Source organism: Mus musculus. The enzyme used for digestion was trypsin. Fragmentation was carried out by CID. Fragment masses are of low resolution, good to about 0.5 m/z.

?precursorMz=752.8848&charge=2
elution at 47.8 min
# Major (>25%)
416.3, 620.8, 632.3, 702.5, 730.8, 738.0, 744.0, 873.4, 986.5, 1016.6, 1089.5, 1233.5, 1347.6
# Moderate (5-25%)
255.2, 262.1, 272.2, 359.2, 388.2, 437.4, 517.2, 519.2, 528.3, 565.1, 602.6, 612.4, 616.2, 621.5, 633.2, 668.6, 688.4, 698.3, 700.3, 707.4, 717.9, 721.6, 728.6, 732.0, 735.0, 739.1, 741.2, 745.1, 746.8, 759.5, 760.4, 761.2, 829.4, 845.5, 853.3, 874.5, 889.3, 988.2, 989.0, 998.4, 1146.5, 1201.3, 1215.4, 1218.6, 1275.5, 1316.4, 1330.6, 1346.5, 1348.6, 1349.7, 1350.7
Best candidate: [TMT6plex]-GETVQEIC[Carbamidomethyl]SPR (0.99)
Calculated monoisotopic mass: 1503.7554 Da; Mass error: -0.3 ppm; Bonds covered: 10 of 10; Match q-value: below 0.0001; Protein: Nuclear pore complex protein Nup98-Nup96 (Nup98, Q6PFD9); Observed mass: 1503.755 Da; Order taken from the database: none
Annotation: 272.2 [y2]; 359.2 [y3]; 388.2 [a2]; 416.3 [b2]; 517.2 [b3]; 519.2 [y4]; 616.2 [b4]; 632.3 [y5]; 633.2 [y5 isotope]; 744.0 [precursor-H2O++]; 761.2 [y6]; 845.5 [a6]; 873.4 [b6]; 874.5 [b6 isotope]; 889.3 [y7]; 986.5 [b7]; 1089.5 [y9]; 1146.5 [b8]; 1215.4 [b9-H2O]; 1218.6 [y10]; 1233.5 [b9]; 1330.6 [b10]